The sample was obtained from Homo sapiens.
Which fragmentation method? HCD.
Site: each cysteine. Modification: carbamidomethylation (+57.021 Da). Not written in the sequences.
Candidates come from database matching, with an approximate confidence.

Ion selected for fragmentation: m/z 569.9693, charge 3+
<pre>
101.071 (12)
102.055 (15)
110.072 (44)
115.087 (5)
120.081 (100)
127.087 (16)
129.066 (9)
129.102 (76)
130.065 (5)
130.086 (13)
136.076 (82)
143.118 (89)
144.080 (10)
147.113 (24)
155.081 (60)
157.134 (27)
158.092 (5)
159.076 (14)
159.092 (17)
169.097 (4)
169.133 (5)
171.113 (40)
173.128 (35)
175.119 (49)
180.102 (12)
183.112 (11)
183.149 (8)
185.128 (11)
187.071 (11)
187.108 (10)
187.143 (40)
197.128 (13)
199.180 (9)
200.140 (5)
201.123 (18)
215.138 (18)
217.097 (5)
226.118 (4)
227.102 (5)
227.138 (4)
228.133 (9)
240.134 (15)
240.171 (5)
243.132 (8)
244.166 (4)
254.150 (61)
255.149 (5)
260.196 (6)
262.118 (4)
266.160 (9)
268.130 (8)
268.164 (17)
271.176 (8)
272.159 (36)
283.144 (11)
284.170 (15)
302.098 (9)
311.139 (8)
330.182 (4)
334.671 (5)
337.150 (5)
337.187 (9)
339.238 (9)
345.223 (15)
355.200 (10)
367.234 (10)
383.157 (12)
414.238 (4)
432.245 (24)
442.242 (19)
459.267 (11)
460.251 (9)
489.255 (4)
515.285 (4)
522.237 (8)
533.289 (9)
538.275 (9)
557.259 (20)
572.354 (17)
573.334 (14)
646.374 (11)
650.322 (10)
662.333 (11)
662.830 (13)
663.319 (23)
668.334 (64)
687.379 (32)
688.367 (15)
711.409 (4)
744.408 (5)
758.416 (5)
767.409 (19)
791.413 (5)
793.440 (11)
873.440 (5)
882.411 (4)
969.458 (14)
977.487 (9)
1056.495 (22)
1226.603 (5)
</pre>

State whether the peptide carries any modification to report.
Modifications to report: none.

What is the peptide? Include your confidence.
GITIPGISSDVPESAHK 0.99

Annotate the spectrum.
147.11 [y1]; 284.17 [y2]; 442.24 [y4]; 668.33 [y6]; 334.67 [y6²⁺]; 767.41 [y7]; 969.46 [y9]; 1056.50 [y10]; 1226.60 [y12]; 662.33 [y13²⁺]; 171.11 [b2]; 272.16 [b3]; 129.10 [y1-H2O]; 130.09 [y1-NH3]; 266.16 [y2-H2O]; 650.32 [y6-H2O]; 254.15 [b3-H2O]; 367.23 [b4-H2O]; 143.12 [a2]; 244.17 [a3]; 268.16 [int. IPG]; 355.20 [int. PGIS]; 557.26 [int. PGISSD]; 102.06 [E immonium]; 110.07 [H immonium]; 662.83 [y13²⁺ M+1]

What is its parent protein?
Serine/threonine-protein kinase WNK1 (WNK1, Q9H4A3), residues 1911 to 1927.

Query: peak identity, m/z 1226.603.
Assignment for m/z 1226.603: y12, i.e. the last 12 residues (GISSDVPESAHK), charge 1+.